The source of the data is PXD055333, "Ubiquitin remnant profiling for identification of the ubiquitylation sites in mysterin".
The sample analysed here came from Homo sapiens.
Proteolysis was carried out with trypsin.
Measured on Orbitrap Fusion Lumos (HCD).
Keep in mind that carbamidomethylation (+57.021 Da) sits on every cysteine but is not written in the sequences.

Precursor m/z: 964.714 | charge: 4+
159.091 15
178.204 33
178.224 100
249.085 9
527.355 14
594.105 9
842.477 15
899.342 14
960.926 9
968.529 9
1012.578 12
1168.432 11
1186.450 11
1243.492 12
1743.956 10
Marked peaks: 527.36 (y5), 842.48 (y7), 1012.58 (y9), 899.34 (b7), 1186.45 (b9), 1243.49 (b10), 1168.43 (b9-H2O), 159.09 (immonium W)
Putative IDs:
- HTQENCETWGVNGETGTLVDMK[+114.0429]ELGIWEPLAVK | low